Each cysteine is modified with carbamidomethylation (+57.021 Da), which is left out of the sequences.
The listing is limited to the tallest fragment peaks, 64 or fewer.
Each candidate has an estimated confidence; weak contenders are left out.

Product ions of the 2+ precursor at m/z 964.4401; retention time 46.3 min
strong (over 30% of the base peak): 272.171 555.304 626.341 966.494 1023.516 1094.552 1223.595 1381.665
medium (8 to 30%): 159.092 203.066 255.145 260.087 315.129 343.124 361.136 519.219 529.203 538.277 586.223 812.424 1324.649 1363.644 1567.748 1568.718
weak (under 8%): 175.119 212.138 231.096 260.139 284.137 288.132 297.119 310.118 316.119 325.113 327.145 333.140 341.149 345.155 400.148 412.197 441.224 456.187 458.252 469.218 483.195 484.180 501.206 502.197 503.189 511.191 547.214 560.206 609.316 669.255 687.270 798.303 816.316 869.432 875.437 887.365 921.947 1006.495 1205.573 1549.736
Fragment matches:
159.09 immonium W
175.12 y1
203.07 b2
231.10 int. TE
255.15 y2-NH3
260.09 b3
260.14 int. TW-CO
272.17 y2
284.14 int. PW
288.13 int. TW
327.15 int. GTW-H2O
333.14 a4
343.12 b4-H2O
345.16 int. GTW
361.14 b4
412.20 int. PGWA
441.22 y3-NH3
458.25 y3
519.22 a5
529.20 b5-H2O
538.28 y4-NH3
547.21 b5
555.30 y4
586.22 b6-H2O
609.32 y5-NH3
626.34 y5
687.27 b7-H2O
812.42 y6
816.32 b8-H2O
966.49 y8
1006.50 y9-NH3
1023.52 y9
1094.55 y10
1223.60 y11
1324.65 y12
1363.64 y13-H2O
1381.67 y13
1549.74 y14-H2O
1567.75 y14
Call: SDGTWGTEAGPGWAPWPR (99%)
Mods: none
Calculated mass: 1926.8649 Da
Matched intensity: 86%

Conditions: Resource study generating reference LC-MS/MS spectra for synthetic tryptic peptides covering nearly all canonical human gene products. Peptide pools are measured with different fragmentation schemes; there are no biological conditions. MS/MS fragmentation: HCD. The peptides are synthetic standards.